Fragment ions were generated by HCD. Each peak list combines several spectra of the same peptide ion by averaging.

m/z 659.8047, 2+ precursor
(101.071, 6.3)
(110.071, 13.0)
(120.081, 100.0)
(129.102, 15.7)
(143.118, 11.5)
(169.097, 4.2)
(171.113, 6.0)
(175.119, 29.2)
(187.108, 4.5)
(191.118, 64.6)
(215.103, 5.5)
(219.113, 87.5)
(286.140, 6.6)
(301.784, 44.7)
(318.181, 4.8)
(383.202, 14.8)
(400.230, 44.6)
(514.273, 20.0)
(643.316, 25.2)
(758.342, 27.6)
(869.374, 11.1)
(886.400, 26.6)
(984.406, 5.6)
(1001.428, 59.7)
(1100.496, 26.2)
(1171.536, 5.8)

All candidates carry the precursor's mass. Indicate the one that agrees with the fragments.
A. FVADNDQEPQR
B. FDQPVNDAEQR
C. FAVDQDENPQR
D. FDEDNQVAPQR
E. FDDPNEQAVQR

Chosen: C (FAVDQDENPQR). For the b and y ions, the match counts are 6 for A, 2 for B, 11 for C, 3 for D and 2 for E.

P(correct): 0.99
Peak identities: y1 at 175.119, y3 at 400.230, y4 at 514.273, y5 at 643.316, y6 at 758.342, y7 at 886.400, y8 at 1001.428, y9 at 1100.496, y10 at 1171.536, b2 at 219.113, b3 at 318.181, y3-NH3 at 383.202, y7-NH3 at 869.374, y8-NH3 at 984.406, a2 at 191.118, int. AV-CO at 143.118, int. AV at 171.113, int. VD-CO at 187.108, int. VD at 215.103, int. AVD at 286.140, immonium Q at 101.071, immonium F at 120.081